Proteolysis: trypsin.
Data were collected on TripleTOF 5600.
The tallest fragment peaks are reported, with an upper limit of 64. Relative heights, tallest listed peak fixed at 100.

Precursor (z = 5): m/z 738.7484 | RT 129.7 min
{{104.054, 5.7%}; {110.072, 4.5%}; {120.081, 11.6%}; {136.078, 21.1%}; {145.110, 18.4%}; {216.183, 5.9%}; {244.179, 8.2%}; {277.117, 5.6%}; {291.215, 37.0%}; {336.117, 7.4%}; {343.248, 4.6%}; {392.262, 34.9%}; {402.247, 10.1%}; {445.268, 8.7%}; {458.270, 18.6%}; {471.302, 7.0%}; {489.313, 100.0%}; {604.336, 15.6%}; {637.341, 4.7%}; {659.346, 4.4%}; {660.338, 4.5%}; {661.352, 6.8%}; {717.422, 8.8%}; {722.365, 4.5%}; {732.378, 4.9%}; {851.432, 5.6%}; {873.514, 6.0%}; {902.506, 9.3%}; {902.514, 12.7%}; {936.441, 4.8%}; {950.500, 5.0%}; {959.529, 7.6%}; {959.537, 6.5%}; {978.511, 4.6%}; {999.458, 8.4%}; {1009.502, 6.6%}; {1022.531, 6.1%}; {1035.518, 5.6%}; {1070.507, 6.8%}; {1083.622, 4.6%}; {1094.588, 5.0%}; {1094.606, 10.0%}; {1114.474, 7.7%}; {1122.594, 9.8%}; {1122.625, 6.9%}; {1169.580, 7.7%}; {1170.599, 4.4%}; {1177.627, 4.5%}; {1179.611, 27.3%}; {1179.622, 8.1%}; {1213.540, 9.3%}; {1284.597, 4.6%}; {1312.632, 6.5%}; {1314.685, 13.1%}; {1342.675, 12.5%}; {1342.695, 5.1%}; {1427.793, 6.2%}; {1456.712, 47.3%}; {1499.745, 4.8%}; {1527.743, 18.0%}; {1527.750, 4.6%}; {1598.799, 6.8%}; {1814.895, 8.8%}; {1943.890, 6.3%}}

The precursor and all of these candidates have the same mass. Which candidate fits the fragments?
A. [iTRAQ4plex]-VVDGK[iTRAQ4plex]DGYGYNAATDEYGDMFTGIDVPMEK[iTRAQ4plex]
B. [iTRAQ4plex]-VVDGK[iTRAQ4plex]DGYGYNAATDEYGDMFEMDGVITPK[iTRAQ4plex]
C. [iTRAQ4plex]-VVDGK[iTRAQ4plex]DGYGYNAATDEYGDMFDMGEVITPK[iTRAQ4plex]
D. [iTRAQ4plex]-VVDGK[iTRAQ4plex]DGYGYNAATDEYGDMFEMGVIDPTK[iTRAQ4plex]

D
Matches among the b and y ions: 15 for A, 17 for B, 16 for C and 20 for D.

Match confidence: very high, 99%
Ions assigned:
104.054 immonium M
120.081 immonium F
136.078 immonium Y
145.110 whole tag
216.183 a1
244.179 b1
277.117 int(FE)
291.215 y1
336.117 int(DGY)
343.248 b2
392.262 y2
458.270 b3
471.302 y3-H2O
489.313 y3
604.336 y4
717.422 y5
873.514 y7
902.514 b6
959.537 b7
1094.606 a8
1122.594 b8
1179.622 b9
1284.597 y22^2
1314.685 a10
1342.695 b10
1456.712 b11
1527.750 b12
1598.799 b13
1814.895 b15
1943.890 b16